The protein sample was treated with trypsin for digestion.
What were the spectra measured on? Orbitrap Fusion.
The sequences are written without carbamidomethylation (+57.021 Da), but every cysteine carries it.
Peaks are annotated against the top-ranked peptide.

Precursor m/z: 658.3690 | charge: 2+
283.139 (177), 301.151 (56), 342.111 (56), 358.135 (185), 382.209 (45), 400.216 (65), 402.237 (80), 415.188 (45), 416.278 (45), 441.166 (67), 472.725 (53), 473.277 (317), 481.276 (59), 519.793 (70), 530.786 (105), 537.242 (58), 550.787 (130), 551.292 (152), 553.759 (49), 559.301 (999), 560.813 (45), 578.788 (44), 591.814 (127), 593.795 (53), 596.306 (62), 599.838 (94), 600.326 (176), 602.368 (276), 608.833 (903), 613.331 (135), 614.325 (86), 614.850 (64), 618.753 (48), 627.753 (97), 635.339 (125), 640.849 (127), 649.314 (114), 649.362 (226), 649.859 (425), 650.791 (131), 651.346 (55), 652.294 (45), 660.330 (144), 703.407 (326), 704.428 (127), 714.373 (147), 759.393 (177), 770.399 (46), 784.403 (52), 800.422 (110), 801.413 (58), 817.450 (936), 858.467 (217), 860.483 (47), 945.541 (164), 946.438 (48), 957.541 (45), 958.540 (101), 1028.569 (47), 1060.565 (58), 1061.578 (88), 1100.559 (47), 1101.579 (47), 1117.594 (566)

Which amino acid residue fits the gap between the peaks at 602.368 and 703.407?
Spacing 101.039 -> threonine (T), residue mass 101.048.

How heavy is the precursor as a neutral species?
M = (m/z − 1.00728) × 2 = 1314.723 Da.

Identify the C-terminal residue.
R, arginine.

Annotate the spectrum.
y5 (602.368), y6 +T (703.407), y7 +N (817.450), y8 +K (945.541), y8^2 (473.277), y9 +D (1060.565), y9^2 (530.786), y10 +G (1117.594), y10^2 (559.301), y11^2 +V (608.833), b6 (613.331), b7 +T (714.373), b8 +S (801.413), y7-17 (800.422), y10-17 (1100.559), y10-17^2 (550.787), y11-18^2 (599.838), y11-17^2 (600.326), b5-18 (481.276), b6-17 (596.306), precursor-18^2 (649.362), precursor-17^2 (649.859), int GDK (301.151), int VGDK (400.216), y10-17^2 isotope (551.292)

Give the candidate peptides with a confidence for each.
VVGDKNTSLNLR - near certain
Probably mixed in: NGDAVVVQAENAK, 2+, precursor 657.83. Ions: b4 (358.135), y6 (660.330), y7 (759.393), y8 (858.467), y10 (1028.569)